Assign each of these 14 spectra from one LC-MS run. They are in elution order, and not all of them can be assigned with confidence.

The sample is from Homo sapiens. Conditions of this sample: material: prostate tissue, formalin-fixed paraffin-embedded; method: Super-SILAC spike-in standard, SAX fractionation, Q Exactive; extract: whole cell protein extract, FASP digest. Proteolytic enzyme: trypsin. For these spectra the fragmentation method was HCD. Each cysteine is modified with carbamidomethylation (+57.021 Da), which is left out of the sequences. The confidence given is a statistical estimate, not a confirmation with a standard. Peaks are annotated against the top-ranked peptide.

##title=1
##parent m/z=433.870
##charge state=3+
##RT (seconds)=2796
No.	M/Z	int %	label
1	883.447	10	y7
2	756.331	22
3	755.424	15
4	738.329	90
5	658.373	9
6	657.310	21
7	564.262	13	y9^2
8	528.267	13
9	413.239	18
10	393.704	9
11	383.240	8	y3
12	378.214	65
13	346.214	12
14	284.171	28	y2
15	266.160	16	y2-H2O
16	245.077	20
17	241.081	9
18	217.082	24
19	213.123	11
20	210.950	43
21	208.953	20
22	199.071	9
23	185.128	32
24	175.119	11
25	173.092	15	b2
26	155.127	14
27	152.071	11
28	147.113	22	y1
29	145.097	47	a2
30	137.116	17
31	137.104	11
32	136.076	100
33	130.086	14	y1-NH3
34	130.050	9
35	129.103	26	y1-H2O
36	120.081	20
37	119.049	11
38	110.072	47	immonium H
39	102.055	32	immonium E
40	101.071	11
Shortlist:
  TAN(+0.98)EEEEIVHK	90%

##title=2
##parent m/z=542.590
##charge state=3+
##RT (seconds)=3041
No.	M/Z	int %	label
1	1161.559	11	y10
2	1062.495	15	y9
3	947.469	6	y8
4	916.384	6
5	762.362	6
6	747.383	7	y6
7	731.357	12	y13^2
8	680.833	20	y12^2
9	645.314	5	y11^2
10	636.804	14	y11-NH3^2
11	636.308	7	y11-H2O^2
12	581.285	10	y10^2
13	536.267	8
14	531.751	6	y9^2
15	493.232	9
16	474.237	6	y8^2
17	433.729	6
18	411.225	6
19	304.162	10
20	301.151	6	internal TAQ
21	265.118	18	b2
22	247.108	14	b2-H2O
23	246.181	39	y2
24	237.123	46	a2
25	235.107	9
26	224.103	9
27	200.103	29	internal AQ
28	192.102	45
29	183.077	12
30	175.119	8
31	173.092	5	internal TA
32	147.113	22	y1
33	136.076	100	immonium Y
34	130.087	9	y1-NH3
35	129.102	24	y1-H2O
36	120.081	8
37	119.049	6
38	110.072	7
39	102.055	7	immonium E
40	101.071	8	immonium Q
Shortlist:
  YTAQVDAEEKEDVK picked at isotope +1	90%

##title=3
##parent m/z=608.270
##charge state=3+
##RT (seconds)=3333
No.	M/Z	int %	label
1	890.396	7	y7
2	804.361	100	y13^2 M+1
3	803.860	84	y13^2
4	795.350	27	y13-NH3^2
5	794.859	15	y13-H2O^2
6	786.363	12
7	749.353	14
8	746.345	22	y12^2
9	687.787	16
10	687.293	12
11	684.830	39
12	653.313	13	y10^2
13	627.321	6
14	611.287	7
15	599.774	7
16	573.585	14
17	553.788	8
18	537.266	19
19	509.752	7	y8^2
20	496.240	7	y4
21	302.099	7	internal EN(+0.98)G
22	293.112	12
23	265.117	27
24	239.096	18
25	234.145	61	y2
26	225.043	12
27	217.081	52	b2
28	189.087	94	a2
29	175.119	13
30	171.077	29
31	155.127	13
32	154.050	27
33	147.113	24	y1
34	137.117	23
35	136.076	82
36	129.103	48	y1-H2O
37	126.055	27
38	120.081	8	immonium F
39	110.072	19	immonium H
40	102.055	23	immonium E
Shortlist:
  SEN(+0.98)GETWKEHQFDSK	99%

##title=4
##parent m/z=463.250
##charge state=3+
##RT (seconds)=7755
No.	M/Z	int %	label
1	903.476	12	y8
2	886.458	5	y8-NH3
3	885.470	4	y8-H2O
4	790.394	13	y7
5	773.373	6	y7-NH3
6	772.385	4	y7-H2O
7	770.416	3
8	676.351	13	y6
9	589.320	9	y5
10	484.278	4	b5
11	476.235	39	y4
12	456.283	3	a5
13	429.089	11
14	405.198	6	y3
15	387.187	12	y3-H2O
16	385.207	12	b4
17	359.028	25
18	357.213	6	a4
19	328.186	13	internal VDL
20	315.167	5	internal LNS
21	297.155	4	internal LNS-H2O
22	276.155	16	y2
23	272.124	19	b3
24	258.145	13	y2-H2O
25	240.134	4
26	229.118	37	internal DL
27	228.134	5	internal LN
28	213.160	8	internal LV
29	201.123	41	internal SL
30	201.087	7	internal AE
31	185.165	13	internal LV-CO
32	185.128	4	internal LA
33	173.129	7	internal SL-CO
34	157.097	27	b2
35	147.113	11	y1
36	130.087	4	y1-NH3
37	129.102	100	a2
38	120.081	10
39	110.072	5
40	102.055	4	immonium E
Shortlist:
  GVDLVLNSLAEEK picked at isotope +1	90%

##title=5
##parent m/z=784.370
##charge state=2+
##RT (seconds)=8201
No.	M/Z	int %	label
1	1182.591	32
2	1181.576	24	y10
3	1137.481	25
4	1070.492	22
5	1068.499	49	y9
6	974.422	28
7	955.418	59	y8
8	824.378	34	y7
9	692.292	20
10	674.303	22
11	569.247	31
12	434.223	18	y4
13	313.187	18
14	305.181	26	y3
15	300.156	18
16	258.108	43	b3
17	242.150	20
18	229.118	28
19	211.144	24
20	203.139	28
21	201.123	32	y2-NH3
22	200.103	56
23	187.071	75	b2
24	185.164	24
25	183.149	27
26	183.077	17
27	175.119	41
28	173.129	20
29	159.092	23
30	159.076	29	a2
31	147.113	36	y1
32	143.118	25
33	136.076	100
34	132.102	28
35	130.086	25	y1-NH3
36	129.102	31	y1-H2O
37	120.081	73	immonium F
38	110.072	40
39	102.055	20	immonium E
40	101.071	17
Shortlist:
  GEAQ(+0.98)LLMNEFESAK	90%
  GEAQLLMNEFESAK picked at isotope +1	10%
The 1 Da shift has two readings: isotope or deamidation.

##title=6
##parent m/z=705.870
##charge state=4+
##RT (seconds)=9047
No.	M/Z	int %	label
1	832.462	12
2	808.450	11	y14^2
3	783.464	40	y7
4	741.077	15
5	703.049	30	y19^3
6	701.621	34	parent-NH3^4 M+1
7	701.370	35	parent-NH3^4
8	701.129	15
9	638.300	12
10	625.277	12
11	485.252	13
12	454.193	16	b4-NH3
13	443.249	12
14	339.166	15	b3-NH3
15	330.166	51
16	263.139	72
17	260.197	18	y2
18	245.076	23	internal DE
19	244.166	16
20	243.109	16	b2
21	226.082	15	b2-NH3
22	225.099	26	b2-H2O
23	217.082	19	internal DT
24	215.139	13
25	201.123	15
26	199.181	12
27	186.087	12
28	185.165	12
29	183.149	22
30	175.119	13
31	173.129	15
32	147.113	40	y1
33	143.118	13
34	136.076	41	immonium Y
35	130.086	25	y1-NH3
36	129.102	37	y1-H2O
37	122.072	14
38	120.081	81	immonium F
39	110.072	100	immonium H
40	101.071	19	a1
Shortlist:
  QNLDELGIGTYHNIAFIHPDTPIIK picked at isotope +1	50%
  QNLDELGIGTYHN(+0.98)IAFIHPDTPIIK	30%

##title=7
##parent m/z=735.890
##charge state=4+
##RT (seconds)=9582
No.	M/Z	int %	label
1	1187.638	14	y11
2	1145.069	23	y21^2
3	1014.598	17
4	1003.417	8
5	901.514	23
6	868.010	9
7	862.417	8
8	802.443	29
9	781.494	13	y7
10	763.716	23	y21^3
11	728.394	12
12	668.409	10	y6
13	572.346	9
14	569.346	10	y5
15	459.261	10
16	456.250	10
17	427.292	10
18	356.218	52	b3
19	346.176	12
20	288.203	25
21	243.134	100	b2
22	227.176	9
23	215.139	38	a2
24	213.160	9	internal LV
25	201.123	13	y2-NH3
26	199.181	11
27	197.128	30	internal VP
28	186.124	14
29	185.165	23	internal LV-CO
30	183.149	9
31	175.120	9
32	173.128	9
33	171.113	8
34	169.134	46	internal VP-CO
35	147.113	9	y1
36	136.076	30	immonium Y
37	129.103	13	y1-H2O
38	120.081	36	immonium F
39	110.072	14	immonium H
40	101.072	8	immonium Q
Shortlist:
  LELVPVPQSAHGDFYVGDAYLVLHTAK picked at isotope +1	90%

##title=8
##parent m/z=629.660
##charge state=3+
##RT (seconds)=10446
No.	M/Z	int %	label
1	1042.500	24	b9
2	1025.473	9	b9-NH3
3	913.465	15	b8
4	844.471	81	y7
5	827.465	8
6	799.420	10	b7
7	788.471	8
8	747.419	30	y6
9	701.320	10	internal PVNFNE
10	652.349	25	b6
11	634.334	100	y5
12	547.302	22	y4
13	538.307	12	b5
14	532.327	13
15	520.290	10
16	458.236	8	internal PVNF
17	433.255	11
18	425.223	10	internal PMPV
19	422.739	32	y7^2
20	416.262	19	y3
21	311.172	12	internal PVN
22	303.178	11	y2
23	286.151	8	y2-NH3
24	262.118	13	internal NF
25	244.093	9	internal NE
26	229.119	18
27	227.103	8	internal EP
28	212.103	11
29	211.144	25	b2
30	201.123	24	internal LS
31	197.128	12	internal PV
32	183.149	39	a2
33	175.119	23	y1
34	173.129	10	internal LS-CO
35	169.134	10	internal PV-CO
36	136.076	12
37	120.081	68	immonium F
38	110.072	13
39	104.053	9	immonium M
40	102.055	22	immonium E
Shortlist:
  IPMPVNFNEPLSMLQR picked at isotope +1	90%

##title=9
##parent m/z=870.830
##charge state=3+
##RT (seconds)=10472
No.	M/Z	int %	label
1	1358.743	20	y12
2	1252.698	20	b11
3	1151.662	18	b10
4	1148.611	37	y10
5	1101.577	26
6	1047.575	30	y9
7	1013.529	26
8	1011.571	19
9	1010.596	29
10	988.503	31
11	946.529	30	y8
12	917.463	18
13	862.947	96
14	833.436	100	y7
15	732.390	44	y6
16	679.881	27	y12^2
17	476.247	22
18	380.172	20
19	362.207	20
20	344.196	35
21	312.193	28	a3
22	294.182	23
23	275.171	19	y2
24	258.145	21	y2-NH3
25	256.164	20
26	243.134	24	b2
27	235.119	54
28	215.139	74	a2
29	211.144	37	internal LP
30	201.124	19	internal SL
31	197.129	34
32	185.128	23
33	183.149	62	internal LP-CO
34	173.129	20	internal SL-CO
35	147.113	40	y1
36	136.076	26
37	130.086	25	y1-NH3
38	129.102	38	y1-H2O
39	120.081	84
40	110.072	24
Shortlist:
  ELPSLEQKLLTPITTLTSEQIQK	90%

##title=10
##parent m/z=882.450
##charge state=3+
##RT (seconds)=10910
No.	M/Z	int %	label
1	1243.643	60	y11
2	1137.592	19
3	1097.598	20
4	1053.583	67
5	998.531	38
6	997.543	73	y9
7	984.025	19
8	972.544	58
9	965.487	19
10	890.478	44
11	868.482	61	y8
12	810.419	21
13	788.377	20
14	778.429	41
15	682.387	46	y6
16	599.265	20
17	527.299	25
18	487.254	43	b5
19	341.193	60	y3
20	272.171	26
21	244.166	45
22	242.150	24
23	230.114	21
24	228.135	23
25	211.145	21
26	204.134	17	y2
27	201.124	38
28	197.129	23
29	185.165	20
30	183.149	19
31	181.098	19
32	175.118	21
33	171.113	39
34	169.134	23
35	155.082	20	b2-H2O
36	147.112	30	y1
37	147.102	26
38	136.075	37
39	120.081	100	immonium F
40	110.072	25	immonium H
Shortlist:
  ATSNLTQENMPTLFVESVLEVHGK picked at isotope +1	75%
  ATSNLTQEN(+0.98)MPTLFVESVLEVHGK	10%
The 1 Da shift has two readings: isotope or deamidation.

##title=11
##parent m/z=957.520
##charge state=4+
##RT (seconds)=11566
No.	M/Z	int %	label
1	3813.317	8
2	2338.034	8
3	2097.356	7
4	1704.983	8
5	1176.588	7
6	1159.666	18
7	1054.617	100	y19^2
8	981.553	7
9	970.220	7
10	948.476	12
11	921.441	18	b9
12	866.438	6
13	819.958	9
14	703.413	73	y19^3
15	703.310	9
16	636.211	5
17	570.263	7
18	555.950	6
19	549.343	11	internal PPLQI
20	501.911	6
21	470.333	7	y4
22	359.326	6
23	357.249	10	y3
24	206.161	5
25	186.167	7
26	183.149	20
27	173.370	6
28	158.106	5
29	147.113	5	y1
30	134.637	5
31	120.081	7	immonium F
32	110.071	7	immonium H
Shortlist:
  LSSSFGNLDPFGTGQPLPPLQIPQQTAQHSIVLPLK picked at isotope +1	60%

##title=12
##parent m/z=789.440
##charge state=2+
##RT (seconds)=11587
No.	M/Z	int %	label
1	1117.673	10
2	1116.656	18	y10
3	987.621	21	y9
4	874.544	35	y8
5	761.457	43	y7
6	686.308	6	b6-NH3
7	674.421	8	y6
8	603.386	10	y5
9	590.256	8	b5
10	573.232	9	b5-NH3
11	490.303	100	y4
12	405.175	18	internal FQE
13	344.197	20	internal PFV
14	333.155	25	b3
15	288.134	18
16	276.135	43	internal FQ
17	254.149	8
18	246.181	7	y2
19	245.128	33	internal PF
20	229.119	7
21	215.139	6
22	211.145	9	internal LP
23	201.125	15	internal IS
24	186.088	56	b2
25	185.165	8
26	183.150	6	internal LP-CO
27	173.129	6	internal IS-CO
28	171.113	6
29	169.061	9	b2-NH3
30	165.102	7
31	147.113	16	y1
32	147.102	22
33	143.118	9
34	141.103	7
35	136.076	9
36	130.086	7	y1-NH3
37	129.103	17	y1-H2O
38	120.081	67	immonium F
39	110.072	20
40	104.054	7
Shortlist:
  ANFQEIISALPFVK picked at isotope +1	90%

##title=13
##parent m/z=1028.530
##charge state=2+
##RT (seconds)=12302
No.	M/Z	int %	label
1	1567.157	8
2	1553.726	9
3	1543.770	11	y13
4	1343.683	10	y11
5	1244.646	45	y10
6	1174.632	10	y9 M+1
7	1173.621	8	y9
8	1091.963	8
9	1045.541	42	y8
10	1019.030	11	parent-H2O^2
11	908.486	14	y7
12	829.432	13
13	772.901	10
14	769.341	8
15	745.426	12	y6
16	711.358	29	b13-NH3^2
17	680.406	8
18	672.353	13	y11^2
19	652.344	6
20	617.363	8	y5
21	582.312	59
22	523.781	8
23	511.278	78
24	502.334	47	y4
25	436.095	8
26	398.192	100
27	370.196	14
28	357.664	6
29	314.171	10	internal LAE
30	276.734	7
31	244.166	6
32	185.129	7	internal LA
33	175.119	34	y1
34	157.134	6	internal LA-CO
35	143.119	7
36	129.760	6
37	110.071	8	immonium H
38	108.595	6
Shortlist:
  LEGVLAEVAQHYQDTLIR picked at isotope +1	85%

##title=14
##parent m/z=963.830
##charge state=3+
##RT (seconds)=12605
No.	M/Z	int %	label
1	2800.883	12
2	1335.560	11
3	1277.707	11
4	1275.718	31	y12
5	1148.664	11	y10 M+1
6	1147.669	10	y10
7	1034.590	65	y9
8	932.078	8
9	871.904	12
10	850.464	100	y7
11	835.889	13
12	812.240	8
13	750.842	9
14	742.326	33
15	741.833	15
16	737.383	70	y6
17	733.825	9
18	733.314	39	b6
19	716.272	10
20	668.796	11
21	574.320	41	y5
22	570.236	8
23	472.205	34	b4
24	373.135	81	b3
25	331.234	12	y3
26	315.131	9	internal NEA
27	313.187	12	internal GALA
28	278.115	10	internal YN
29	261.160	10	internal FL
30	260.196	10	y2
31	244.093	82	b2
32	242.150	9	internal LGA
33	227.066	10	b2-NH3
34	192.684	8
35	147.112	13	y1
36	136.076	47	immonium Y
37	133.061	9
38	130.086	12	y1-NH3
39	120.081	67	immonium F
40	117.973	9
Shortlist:
  DQEVNFQEYVTFLGALALIYNEALK picked at isotope +1	90%